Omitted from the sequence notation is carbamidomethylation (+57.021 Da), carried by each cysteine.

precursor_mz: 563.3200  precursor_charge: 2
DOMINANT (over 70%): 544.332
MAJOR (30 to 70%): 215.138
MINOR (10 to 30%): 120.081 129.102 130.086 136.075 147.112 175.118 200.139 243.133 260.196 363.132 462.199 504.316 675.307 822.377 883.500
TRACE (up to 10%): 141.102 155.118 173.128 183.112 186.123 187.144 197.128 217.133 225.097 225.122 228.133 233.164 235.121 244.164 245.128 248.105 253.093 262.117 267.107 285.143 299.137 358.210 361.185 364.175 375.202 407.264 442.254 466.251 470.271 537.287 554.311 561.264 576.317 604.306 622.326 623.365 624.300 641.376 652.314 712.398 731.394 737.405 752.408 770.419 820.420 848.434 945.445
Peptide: ELLQ(+0.98)HPFLK - 90%
Formula: C54H84N12O14
Precursor error: +2.2 ppm
Matched intensity: 36%
Cleavages seen: 7 of 8
Stretches of unproven order: E1-L2
Fragment assignments:
120.081,imm. F
129.102,y1-H2O+
130.086,y1-NH3+
147.112,y1+
215.138,a2+
225.122,b2-H2O+
243.133,b2+
260.196,y2+
358.210,int PFL
407.264,y3+
442.254,y7++
504.316,y4+
554.311,prec-H2O++
604.306,b5-H2O+
641.376,y5+
770.419,y6+
848.434,b7-H2O+
883.500,y7+

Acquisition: The sample comes from Homo sapiens. Sample details: run type: fraction series; strain: HEK293; material: cells; dose: 1 mg peptide; fraction: 04. Peptides were produced with trypsin as the protease. Method used for fragmentation: HCD.